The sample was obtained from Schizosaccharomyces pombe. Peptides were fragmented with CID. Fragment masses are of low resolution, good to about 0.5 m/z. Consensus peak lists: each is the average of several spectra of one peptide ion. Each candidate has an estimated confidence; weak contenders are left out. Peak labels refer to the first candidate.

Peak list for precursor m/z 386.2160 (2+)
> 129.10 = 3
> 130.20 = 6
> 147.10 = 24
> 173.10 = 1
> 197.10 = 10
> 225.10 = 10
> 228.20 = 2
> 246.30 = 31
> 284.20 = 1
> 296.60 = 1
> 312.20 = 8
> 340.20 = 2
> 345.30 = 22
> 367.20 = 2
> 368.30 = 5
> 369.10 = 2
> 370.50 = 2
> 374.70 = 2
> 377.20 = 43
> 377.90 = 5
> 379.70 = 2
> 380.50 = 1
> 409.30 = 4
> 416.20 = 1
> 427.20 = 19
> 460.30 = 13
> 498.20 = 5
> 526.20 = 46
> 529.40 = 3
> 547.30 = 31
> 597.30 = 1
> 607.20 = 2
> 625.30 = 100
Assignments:
  129.10 y1-H2O
  130.20 y1-NH3
  147.10 y1
  197.10 a2
  225.10 b2
  246.30 y2
  284.20 a3
  312.20 b3
  345.30 y3
  377.20 precursor-H2O 2+
  409.30 b4-H2O
  427.20 b4
  460.30 y4
  498.20 a5
  526.20 b5
  529.40 y5-H2O
  547.30 y5
  625.30 b6
Possible identities: {"E(pyro)ISDVVK": "99%"}
Modifications: cyclisation to pyroglutamate on E1 | Elemental formula: C34H58N8O12 | Cleavages seen: 5 of 6 | Protein match: Probable 5-methyltetrahydropteroyltriglutamate--homocysteine methyltransferase (met26, Q9UT19) | Stretches of unproven order: E1-I2